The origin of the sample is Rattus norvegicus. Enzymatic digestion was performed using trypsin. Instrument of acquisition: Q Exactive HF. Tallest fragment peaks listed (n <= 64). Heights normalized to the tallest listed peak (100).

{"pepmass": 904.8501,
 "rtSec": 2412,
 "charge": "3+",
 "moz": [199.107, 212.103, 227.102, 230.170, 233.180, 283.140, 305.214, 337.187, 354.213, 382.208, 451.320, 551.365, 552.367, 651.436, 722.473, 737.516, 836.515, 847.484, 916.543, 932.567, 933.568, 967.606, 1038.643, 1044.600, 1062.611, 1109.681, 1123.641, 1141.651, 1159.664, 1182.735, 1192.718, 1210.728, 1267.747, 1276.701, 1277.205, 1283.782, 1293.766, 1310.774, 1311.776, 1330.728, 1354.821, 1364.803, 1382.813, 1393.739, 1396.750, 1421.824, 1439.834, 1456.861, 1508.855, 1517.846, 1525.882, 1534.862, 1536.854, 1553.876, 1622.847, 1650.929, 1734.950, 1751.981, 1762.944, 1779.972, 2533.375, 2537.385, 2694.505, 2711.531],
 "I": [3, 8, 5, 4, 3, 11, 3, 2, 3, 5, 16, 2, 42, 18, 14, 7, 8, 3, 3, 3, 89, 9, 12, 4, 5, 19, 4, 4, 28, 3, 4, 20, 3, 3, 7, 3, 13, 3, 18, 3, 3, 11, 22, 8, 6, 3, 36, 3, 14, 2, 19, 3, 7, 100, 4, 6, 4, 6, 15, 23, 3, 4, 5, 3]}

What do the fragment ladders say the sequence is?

The precursor ion (m/z 904.8501, charge 3+) has a neutral mass of 2711.528 Da.

y series from the C-terminal end, starting value H2O + H+ (19.018):
y1 451.320: +432.302 = K(+304.21)
y2 552.367: +101.047 = T
y3 651.436: +99.069 = V
y4 722.473: +71.037 = A
y5 836.515: +114.042 = N
y6 933.568: +97.053 = P
y7 1062.611: +129.043 = E
y8 1159.664: +97.053 = P
y10 1330.728: +171.064 = a gap that could be G + N
Taking the last y ion from MH+ leaves 1381.81 = a gap (residues unknown)

b ladder from the N-terminus, baseline proton = 1.007:
b1 737.516: +736.509 = K(+304.21) with the terminal +304.21
b3 967.606: +230.090 = a gap that could be E + T, or M + V
b4 1038.643: +71.037 = A
b5 1109.681: +71.038 = A
b6 1210.728: +101.047 = T
b7 1311.776: +101.048 = T
b8 1382.813: +71.037 = A
b9 1439.834: +57.021 = G
b10 1553.876: +114.042 = N
b11 1650.929: +97.053 = P
b12 1779.972: +129.043 = E

That gives [TMTpro]-K[TMTpro]{230.090}AATTAGNPEPNAVTK[TMTpro]; these steps do not settle the rest.

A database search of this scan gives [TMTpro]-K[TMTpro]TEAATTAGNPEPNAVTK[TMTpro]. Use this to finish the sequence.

230.090: TE, 230.090 by calculation
Its calculated mass is 2711.528 Da, and the precursor gives 2711.528.

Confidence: 0.99
Matched peaks:
ion	m/z
int(PE-CO)	199.107
int(NP)	212.103
int(PE)	227.102
int(PNA)	283.140
cleaved tag	305.214
int(PNAV)	382.208
y1	451.320
y2	552.367
y3	651.436
y4	722.473
b1	737.516
y5	836.515
y6-NH3	916.543
y6	933.568
b3	967.606
b4	1038.643
y7-H2O	1044.600
y7	1062.611
b5	1109.681
y8-H2O	1141.651
y8	1159.664
a6	1182.735
b6-H2O	1192.718
b6	1210.728
a7	1283.782
b7-H2O	1293.766
b7	1311.776
y10	1330.728
a8	1354.821
b8-H2O	1364.803
b8	1382.813
b9-H2O	1421.824
b9	1439.834
a10	1525.882
b10-NH3	1536.854
b10	1553.876
b11	1650.929
a12	1751.981
b12-NH3	1762.944
b12	1779.972